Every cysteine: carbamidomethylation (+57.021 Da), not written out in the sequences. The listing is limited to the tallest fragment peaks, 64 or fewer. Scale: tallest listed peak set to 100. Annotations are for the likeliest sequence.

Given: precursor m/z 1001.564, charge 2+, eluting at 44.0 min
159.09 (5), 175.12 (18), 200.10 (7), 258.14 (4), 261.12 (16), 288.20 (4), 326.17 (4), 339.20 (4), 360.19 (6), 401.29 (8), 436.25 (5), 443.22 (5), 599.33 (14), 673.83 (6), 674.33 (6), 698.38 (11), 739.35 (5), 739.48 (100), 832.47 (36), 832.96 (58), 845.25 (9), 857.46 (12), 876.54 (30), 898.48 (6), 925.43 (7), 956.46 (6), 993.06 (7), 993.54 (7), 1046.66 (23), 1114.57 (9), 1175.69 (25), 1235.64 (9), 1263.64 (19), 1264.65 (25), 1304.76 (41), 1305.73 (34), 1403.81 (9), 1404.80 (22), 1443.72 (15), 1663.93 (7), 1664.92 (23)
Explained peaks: 739.48 y6 | 1304.76 y11 | 832.47 y14^2+ | 876.54 y7 | 1264.65 b11 M+1 | 1175.69 y10 | 1046.66 y9 | 1263.64 b11 | 175.12 y1 | 261.12 PY internal | 599.33 b5 | 698.38 b6 | 1235.64 a11 | 1403.81 y12 | 401.29 y3 | 993.06 prec-17^2+ | 1663.93 y14 | 956.46 b8 | 360.19 PYV internal | 436.25 b4 | 288.20 y2 | 339.20 b3
Peptide candidates:
1. (-17.03)-QVKPYVEEGLHPQIIIR	0.99
Elemental formula: C93H148N24O25 | Backbone bonds with an ion: 11 of 16 | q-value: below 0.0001 | From protein: T-complex protein 1 subunit eta (CCT7, Q99832) | Species: Homo sapiens

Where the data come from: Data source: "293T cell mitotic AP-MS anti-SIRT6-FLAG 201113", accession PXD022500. The sample derives from Homo sapiens. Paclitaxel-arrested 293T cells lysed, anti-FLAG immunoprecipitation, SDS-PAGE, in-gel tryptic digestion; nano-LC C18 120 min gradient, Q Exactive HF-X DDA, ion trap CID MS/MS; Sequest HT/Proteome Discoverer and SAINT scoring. Sample details: strain: HEK293T; material: cells; treatment: paclitaxel (mitotic arrest); time: mitosis; medium: DMEM with 10% fetal bovine serum; extract: anti-FLAG immunoprecipitation, in-gel digest. The protein sample was treated with trypsin for digestion. These are HCD spectra.